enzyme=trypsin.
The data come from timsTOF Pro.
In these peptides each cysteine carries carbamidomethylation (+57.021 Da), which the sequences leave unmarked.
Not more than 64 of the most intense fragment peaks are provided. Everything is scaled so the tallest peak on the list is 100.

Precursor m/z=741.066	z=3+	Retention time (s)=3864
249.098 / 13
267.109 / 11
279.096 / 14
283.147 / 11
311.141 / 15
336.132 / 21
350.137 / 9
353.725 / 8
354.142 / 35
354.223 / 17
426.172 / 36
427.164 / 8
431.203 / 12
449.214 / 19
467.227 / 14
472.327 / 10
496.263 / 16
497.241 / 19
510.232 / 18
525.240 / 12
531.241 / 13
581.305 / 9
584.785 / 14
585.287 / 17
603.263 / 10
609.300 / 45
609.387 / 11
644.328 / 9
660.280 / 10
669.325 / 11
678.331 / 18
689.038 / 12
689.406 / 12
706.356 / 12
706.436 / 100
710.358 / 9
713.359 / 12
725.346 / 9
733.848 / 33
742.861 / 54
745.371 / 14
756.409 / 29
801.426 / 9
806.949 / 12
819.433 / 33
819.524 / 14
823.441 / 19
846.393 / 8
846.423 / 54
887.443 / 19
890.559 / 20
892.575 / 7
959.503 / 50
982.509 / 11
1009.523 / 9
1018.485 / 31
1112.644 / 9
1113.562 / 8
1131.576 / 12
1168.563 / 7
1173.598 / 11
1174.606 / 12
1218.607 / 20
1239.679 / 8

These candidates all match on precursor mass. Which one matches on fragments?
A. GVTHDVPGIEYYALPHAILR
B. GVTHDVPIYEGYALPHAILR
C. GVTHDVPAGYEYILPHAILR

B, peptide GVTHDVPIYEGYALPHAILR.

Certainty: near certain
Assigned peaks:
* 706.436 = y6
* 609.300 = b6
* 354.142 = internal THD
* 819.433 = b8
* 336.132 = internal THD-H2O
* 890.559 = y8
* 449.214 = internal HDVP
* 510.232 = b5
* 585.287 = b11 2+ iso1
* 584.785 = b11 2+
* 819.524 = y7
* 706.356 = b7
* 689.038 = y18 3+
* 689.406 = y6-NH3
* 806.949 = y14 2+
* 982.509 = b9
* 609.387 = y5
* 472.327 = y4
* 801.426 = b8-H2O
* 581.305 = a6
* 350.137 = internal YEG
* 353.725 = y6 2+
* 1239.679 = y11
* 1168.563 = b11